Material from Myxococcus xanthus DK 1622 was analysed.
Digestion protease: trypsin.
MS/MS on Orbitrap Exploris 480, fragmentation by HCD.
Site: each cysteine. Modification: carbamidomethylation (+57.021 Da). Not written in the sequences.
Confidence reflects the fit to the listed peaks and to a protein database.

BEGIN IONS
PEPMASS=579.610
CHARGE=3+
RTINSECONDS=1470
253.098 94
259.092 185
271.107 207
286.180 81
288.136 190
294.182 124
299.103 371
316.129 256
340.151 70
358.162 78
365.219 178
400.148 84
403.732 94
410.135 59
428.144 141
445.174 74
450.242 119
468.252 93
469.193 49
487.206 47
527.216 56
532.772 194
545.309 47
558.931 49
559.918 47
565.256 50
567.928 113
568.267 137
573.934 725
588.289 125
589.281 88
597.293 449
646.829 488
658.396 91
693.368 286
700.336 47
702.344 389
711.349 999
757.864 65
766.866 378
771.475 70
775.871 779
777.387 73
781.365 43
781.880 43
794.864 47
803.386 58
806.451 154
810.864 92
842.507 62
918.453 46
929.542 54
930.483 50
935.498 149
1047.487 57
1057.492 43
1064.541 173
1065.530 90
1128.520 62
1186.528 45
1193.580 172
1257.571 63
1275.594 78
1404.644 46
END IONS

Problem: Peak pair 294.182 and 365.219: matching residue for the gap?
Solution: Spacing 71.037 -> alanine (A), residue mass 71.037.

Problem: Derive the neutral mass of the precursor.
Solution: 1735.808 Da, obtained as 3 × (m/z − 1.00728).

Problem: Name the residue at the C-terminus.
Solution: Lysine, i.e. K.

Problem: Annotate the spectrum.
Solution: y12++ (711.349); y13++ (775.871); precursor-NH3+++ (573.934); y11++ (646.829); y10++ (597.293); y12-H2O++ (702.344); y13-H2O++ (766.866); y6 (693.368); b2 (316.129); y9++ (532.772); a2 (288.136); int. EE (259.092); y3 (365.219); y9 (1064.541); y10 (1193.580); y7 (806.451); y8 (935.498); y10-H2O++ (588.289); y2 (294.182); y7++ (403.732); y8++ (468.252); int. EEV (358.162); b3 (445.174); int. EEV-H2O (340.151); b10 (1257.571); int. EEVE (487.206)

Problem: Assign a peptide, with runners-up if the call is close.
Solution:
1) WEEVEEEIGRDAFK - confident, 99%

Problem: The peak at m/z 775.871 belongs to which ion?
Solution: The signal at m/z 775.871 is annotated y13++: the last 13 residues (EEVEEEIGRDAFK), charge 2+.

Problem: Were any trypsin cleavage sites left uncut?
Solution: 1, after R10.

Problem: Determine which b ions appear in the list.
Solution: b2, b3 and b10.

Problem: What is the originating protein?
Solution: DUF262 domain-containing protein (MXAN_0599, Q1DEQ6), residues 248 to 261.